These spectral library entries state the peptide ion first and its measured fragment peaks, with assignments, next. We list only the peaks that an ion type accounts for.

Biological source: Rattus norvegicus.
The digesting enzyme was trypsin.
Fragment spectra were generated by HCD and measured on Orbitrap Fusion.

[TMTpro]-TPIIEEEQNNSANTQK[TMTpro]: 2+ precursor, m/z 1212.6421
183.149	7	int. PI-CO
211.144	6	int. PI
305.214	25	tag ion
324.228	4	int. PII
372.176	2	int. IEE
378.267	27	a1
388.135	2	int. EEE
406.262	100	b1
451.320	48	y1
453.270	6	int. PIIE
562.351	5	y2-NH3
579.378	17	y2
582.312	6	int. PIIEE
588.403	13	a3
616.398	35	b3
662.416	2	y3-H2O
680.425	19	y3
701.488	3	a4
729.482	19	b4
777.443	5	y4-NH3
794.468	18	y4
858.525	11	b5
865.505	10	y5
952.537	11	y6
987.568	9	b6
1066.580	6	y7
1116.609	7	b7
1163.598	4	y8-NH3
1180.620	8	y8
1204.132	8	prec-NH3++
1244.666	5	b8
1291.656	3	y9-NH3
1308.686	3	y9
1358.712	4	b9
1472.757	3	b10
1695.807	3	y12
1744.854	2	b13
1845.916	2	b14
Certainty: 99%

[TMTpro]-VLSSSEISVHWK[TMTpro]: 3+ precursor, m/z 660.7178
159.092	50	Imm-W
305.214	34	tag ion
376.288	15	a1
387.733	39	y3++
404.283	38	b1
451.320	96	y1
517.367	29	b2
604.398	17	b3
637.399	100	y2
673.420	11	b4-H2O
691.431	17	b4
760.452	18	b5-H2O
774.458	38	y3
778.463	24	b5
907.505	59	b6
960.560	8	y5
1020.590	17	b7
1089.611	22	b8-H2O
1107.621	16	b8
1188.679	9	b9-H2O
1189.684	9	b9-H2O isotope
Certainty: 99%

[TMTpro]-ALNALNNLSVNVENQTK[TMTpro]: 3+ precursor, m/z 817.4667
186.124	10	int. VN-CO
214.119	17	int. VN
228.134	10	int. LN
229.093	12	int. NN
305.214	32	tag ion
348.257	11	a1
376.251	24	b1
451.320	73	y1
489.335	22	b2
552.367	53	y2
603.378	58	b3
646.420	9	a4
663.398	8	y3-NH3
674.415	100	b4
680.424	11	y3
759.504	10	a5
777.446	12	y4-NH3
787.499	59	b5
794.468	20	y4
901.542	22	b6
923.510	20	y5
1015.584	22	b7
1128.668	8	b8
1136.623	13	y7
Certainty: 99%

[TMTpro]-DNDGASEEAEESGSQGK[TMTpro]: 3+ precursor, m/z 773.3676
305.215	26	tag ion
433.309	17	y1-H2O
451.320	80	y1
508.342	100	y2
619.373	19	y3-NH3
636.400	60	y3
649.310	23	b3
706.333	44	b4
749.374	17	a5
777.370	90	b5
780.452	33	y5
846.392	22	b6-H2O
864.401	22	b6
867.485	25	y6
993.445	24	b7
1122.487	36	b8
Certainty: 99%